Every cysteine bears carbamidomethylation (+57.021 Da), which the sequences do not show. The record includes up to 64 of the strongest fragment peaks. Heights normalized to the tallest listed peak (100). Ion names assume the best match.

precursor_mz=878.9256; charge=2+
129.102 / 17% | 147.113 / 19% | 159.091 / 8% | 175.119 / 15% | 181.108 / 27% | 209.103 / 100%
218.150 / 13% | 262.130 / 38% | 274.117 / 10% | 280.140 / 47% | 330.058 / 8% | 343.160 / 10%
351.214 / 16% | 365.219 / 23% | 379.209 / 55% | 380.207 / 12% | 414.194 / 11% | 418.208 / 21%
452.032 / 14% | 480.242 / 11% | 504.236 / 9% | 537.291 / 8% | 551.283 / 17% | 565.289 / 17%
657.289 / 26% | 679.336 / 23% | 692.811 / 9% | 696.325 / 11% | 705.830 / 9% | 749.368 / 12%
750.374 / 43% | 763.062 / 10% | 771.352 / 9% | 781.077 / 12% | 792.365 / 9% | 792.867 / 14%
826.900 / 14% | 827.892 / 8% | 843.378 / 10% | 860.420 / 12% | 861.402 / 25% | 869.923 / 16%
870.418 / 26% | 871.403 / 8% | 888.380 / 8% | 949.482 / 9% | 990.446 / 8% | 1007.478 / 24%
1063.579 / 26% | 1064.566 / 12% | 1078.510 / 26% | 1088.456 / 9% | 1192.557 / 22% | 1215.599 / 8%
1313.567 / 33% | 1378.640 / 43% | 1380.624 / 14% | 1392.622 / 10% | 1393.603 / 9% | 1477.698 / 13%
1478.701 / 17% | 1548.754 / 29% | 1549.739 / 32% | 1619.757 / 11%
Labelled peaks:
| m/z | ion |
|---|---|
| 129.102 | y1-H2O |
| 147.113 | y1 |
| 159.091 | imm. W |
| 181.108 | a2 |
| 209.103 | b2 |
| 218.150 | y2 |
| 262.130 | b3-H2O |
| 280.140 | b3 |
| 351.214 | a4 |
| 365.219 | y3 |
| 379.209 | b4 |
| 480.242 | y4 |
| 504.236 | b9++ |
| 537.291 | a5 |
| 551.283 | y5 |
| 565.289 | b5 |
| 679.336 | b6 |
| 750.374 | b7 |
| 860.420 | b8-H2O |
| 861.402 | b8-NH3 |
| 869.923 | precursor-H2O++ |
| 870.418 | precursor-NH3++ |
| 990.446 | b9-NH3 |
| 1007.478 | b9 |
| 1078.510 | b10 |
| 1192.557 | y11 |
| 1378.640 | y12 |
| 1392.622 | b13 |
| 1477.698 | y13 |
| 1478.701 | y13 13C |
| 1548.754 | y14 |
| 1619.757 | y15 |
Leading candidate: HAAVWNAQEAQADFAK
Match confidence: 0.99
Close rivals: nothing close
Mods: none
Mass error: +2.1 ppm
Bond coverage: 14 of 15
Protein: AH receptor-interacting protein (AIP, O00170)
Protein positions: 275-290
Species: Homo sapiens
Neutral mass: 1755.837 Da

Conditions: The sample was obtained from Homo sapiens. Recorded for this sample: run type: fraction series; strain: Hep3B; material: cells; health: hepatocellular carcinoma; method: Q Exactive, data-dependent LC-MS/MS; fraction: fraction 2. Acquired with HCD fragmentation.